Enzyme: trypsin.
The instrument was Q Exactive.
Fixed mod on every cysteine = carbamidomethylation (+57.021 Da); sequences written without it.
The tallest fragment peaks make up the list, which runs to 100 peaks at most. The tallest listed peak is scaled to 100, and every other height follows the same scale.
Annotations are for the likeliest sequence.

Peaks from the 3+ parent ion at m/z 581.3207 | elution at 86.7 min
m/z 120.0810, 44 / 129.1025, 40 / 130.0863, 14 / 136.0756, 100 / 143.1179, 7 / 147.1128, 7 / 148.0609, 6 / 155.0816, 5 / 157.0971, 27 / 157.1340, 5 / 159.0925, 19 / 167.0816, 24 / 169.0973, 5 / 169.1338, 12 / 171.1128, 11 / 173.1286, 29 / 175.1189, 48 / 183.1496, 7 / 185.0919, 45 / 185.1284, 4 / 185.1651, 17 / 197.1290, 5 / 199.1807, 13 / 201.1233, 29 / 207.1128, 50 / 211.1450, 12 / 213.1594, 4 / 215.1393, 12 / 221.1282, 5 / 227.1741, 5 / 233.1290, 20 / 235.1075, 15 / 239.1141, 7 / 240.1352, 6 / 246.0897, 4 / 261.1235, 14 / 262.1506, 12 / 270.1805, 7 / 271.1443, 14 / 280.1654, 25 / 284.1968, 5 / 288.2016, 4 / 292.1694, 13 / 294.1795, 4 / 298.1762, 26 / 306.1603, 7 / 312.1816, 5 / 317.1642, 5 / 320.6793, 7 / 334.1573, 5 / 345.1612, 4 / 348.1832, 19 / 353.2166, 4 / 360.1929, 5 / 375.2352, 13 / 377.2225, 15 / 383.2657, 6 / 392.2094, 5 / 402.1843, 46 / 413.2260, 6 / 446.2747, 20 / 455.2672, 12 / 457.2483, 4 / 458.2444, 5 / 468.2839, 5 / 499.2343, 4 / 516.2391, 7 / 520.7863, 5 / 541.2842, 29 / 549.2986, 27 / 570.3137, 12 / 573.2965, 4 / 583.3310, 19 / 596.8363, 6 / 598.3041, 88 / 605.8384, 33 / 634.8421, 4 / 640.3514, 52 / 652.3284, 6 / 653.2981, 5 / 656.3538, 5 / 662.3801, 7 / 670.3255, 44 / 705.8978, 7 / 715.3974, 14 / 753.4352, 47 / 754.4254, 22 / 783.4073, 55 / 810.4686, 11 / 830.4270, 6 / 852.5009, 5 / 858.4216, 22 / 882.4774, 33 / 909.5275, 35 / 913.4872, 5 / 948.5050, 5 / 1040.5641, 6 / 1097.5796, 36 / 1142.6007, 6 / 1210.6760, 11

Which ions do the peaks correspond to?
{"y1 +R": 175.12, "y2 +S": 262.15, "y3 +L": 375.24, "y4 +A": 446.27, "y5 +H": 583.33, "y5++": 292.17, "y6 +G": 640.35, "y6++": 320.68, "y7 +L": 753.44, "y7++": 377.22, "y8 +V": 852.50, "y9 +G": 909.53, "y9++": 455.27, "y10 +M": 1040.56, "y10++": 520.79, "y11 +G": 1097.58, "y11++": 549.30, "y12 +L": 1210.68, "y12++": 605.84, "y13++ +I": 662.38, "y14++ +S": 705.90, "y15++ +P": 754.43, "b2 +YA": 235.11, "y12-H2O++": 596.84, "a2": 207.11, "internal GMG": 246.09, "internal GVL": 270.18, "internal PSI-H2O": 280.17, "internal ILG": 284.20, "internal PSI": 298.18, "internal GMGV": 345.16, "internal PSILG": 468.28, "imm Y": 136.08}

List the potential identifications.
YAPSILGMGVLGHALSR, confident, 99%

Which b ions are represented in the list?
b2.

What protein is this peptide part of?
Beta-lactamase (MXAN_5519, Q1D111), residues 214 to 230.

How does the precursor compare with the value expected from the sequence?
Taking 581.3188 as the calculated m/z, the error equals +3.3 ppm.